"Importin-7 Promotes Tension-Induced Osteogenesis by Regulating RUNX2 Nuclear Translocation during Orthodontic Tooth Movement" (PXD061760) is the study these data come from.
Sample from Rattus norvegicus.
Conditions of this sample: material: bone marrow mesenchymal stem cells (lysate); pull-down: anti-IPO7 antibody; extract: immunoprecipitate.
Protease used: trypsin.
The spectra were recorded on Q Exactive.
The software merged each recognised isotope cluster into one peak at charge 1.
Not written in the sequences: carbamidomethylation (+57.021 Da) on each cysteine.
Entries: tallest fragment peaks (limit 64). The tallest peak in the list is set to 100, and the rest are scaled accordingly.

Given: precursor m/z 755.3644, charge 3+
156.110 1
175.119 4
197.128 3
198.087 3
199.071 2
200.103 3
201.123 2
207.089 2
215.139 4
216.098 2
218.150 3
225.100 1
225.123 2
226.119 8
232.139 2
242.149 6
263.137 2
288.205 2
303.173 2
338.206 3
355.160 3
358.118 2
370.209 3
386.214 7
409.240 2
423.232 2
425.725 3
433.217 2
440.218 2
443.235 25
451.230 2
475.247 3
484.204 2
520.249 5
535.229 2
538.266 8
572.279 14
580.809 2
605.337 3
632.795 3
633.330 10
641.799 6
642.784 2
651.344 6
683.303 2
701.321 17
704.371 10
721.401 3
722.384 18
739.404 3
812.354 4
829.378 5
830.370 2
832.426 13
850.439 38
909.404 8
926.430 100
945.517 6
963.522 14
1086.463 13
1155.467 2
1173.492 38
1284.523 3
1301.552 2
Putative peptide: ELAHSLAQLQSCPQEEGPGGR
Certainty: 99%
Modifications: only the fixed ones | Molecular formula: C93H150N30O34S | Monoisotopic mass: 2263.0651 Da | Mass error: +2.7 ppm | Explained intensity: 89% | Backbone bonds with an ion: 16 of 20 | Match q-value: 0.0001 | Species: Rattus norvegicus | Measured neutral mass: 2263.071 Da | Order taken from the database: E1-H4, P18-G19
Peak assignments: {"y(1)": 175.119, "int QS-H2O": 198.087, "int AQ": 200.103, "int SL": 201.123, "int HS-H2O": 207.089, "a(2)": 215.139, "int QS": 216.098, "int HS": 225.100, "b(2)-H2O": 225.123, "b(4) 2+": 226.119, "y(2)": 232.139, "int QL": 242.149, "int PQE": 355.160, "int QLQ": 370.209, "y(4)": 386.214, "a(4)": 423.232, "b(8) 2+": 425.725, "b(4)-H2O": 433.217, "y(5)": 443.235, "b(4)": 451.230, "int PQEE": 484.204, "b(5)-H2O": 520.249, "b(5)": 538.266, "y(6)": 572.279, "b(11)-H2O 2+": 580.809, "b(6)-H2O": 633.330, "b(6)": 651.344, "y(7)-H2O": 683.303, "y(7)": 701.321, "b(7)-H2O": 704.371, "b(7)": 722.384, "y(8)-NH3": 812.354, "y(8)": 829.378, "b(8)-H2O": 832.426, "b(8)": 850.439, "y(9)-NH3": 909.404, "y(9)": 926.430, "b(9)-H2O": 945.517, "b(9)": 963.522, "y(10)": 1086.463, "y(11)": 1173.492, "y(12)-NH3": 1284.523, "y(12)": 1301.552}